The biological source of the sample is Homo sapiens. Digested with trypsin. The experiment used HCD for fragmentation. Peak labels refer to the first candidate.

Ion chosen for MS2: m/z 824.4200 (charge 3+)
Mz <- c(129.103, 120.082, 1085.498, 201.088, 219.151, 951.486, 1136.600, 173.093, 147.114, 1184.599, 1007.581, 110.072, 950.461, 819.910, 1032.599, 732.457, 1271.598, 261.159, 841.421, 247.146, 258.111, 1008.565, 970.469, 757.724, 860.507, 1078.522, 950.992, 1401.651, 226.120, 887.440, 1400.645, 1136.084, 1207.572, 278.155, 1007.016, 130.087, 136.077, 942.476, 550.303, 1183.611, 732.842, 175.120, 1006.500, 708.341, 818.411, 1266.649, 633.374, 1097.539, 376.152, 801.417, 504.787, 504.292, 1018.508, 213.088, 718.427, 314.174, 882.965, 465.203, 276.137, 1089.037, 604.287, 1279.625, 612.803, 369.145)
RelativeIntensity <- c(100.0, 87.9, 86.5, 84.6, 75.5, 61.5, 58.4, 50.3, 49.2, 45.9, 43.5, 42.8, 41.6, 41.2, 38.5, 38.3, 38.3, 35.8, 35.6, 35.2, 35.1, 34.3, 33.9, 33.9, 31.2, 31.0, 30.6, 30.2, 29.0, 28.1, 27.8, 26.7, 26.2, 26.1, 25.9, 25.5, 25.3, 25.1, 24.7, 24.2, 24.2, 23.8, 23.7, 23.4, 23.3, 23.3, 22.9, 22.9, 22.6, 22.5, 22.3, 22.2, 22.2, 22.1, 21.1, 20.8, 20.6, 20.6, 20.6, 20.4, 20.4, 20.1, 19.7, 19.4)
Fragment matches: y1 at 147.114; y2 at 278.155; y5 at 633.374; y6 at 732.457; y7 at 860.507; y8 at 1007.581; y8++ at 504.292; y15++ at 950.992; y18++ at 1136.084; y18+++ at 757.724; b2 at 201.088; b3 at 314.174; b6 at 708.341; b8 at 950.461; b9 at 1078.522; b10 at 1207.572; b10++ at 604.287; b12++ at 732.842; b18++ at 1097.539; y1-H2O at 129.103; y1-NH3 at 130.087; y15-NH3++ at 942.476; y16-NH3++ at 1006.500; b18-NH3++ at 1089.037; a2 at 173.093; p-H2O+++ at 818.411; internal EQ at 258.111; internal FQ at 276.137; immonium H at 110.072; immonium F at 120.082; y15++ isotope at 951.486
Call: AELEQHLEQEQEFQVNKLMK
Assignment confidence: very high, 99%
Calculated monoisotopic mass: 2470.2162 Da; Bonds covered: 13 of 19; Protein: Coiled-coil domain-containing protein 6 (CCDC6, Q16204); Residues: 157-176; Residues whose order the peaks leave open: A1-E2, E4-Q5, L7-E8, Q11-E12, N16-L18